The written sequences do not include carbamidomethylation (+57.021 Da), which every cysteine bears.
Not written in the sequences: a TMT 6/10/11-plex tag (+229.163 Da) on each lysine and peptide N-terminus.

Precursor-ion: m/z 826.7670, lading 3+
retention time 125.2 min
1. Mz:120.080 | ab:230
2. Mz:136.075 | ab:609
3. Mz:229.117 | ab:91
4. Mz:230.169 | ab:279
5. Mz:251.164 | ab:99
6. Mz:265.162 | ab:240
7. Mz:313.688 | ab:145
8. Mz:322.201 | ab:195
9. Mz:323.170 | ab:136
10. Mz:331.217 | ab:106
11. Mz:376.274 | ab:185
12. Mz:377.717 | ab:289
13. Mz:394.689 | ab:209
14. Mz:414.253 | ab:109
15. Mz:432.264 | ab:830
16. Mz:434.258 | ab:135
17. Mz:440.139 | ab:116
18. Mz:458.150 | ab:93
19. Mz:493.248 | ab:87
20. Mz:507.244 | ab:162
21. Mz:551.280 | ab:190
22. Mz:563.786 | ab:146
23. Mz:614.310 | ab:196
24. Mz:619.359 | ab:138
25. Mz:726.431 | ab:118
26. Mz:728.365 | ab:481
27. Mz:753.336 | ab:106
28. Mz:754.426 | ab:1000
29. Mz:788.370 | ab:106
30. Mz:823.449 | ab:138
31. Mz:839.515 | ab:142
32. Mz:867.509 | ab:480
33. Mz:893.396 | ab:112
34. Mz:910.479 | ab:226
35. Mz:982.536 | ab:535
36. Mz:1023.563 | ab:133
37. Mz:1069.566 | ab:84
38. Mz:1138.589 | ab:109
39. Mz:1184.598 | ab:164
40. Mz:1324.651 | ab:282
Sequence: GDRDDGPAITIDLSGFNEK
Assignment confidence: 99%
PTMs: only the fixed ones
Chemical formula: C101[13C]8H174N26[15N]2O37
Calculated mass: 2477.2804 Da
Intensity explained: 30%
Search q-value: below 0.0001
Taxon: Felis catus
Annotation:
1. Mz:120.080 | ab:230 | annotation:F immonium
2. Mz:136.075 | ab:609 | annotation:unassigned
3. Mz:229.117 | ab:91 | annotation:unassigned
4. Mz:230.169 | ab:279 | annotation:intact tag
5. Mz:251.164 | ab:99 | annotation:unassigned
6. Mz:265.162 | ab:240 | annotation:unassigned
7. Mz:313.688 | ab:145 | annotation:unassigned
8. Mz:322.201 | ab:195 | annotation:unassigned
9. Mz:323.170 | ab:136 | annotation:unassigned
10. Mz:331.217 | ab:106 | annotation:unassigned
11. Mz:376.274 | ab:185 | annotation:y1
12. Mz:377.717 | ab:289 | annotation:unassigned
13. Mz:394.689 | ab:209 | annotation:b5^2
14. Mz:414.253 | ab:109 | annotation:unassigned
15. Mz:432.264 | ab:830 | annotation:unassigned
16. Mz:434.258 | ab:135 | annotation:unassigned
17. Mz:440.139 | ab:116 | annotation:unassigned
18. Mz:458.150 | ab:93 | annotation:unassigned
19. Mz:493.248 | ab:87 | annotation:unassigned
20. Mz:507.244 | ab:162 | annotation:b8^2
21. Mz:551.280 | ab:190 | annotation:unassigned
22. Mz:563.786 | ab:146 | annotation:b9^2
23. Mz:614.310 | ab:196 | annotation:b10^2
24. Mz:619.359 | ab:138 | annotation:y3
25. Mz:726.431 | ab:118 | annotation:unassigned
26. Mz:728.365 | ab:481 | annotation:b12^2
27. Mz:753.336 | ab:106 | annotation:unassigned
28. Mz:754.426 | ab:1000 | annotation:unassigned
29. Mz:788.370 | ab:106 | annotation:b5
30. Mz:823.449 | ab:138 | annotation:y5
31. Mz:839.515 | ab:142 | annotation:unassigned
32. Mz:867.509 | ab:480 | annotation:unassigned
33. Mz:893.396 | ab:112 | annotation:unassigned
34. Mz:910.479 | ab:226 | annotation:y6
35. Mz:982.536 | ab:535 | annotation:unassigned
36. Mz:1023.563 | ab:133 | annotation:y7
37. Mz:1069.566 | ab:84 | annotation:unassigned
38. Mz:1138.589 | ab:109 | annotation:y8
39. Mz:1184.598 | ab:164 | annotation:unassigned
40. Mz:1324.651 | ab:282 | annotation:unassigned

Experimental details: Source species: Felis catus. The sample: material: kidney cortex. The proteins had been digested by trypsin. The peptides were measured on Orbitrap Fusion Lumos.